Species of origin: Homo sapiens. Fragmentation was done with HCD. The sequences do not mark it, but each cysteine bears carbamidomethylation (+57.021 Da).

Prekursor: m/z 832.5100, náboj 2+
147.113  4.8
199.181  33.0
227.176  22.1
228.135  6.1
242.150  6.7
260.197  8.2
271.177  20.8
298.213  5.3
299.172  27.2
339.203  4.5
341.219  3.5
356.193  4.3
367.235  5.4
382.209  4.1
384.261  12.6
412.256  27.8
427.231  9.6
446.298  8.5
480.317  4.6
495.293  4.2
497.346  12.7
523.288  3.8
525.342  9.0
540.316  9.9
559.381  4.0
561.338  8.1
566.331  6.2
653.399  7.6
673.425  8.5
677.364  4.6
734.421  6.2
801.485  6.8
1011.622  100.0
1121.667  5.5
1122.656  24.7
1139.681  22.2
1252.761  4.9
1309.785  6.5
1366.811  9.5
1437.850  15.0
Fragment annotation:
147.113: y1
199.181: a2
227.176: b2
228.135: int NL
242.150: int IQ
260.197: y2
298.213: b3
299.172: int GIQ
339.203: int IQP
356.193: int LQN
384.261: a5
412.256: b5
446.298: y4
497.346: a6
525.342: b6
559.381: y5
561.338: y10-18^2
566.331: int PLQNL
653.399: b7
673.425: y6
801.485: y7
1011.622: y9
1121.667: y10-18
1122.656: y10-17
1139.681: y10
1252.761: y11
1309.785: y12
1366.811: y13
1437.850: y14
Leading candidate: LIAGGIQPLQNLSVLK
Est. probability: 99%
Close rivals: none close
Chemical formula: C76H134N20O21; Calculated mass: 1663.0032 Da; Precursor error: +1.3 ppm; Backbone bonds with an ion: 12 of 15; Organism: Homo sapiens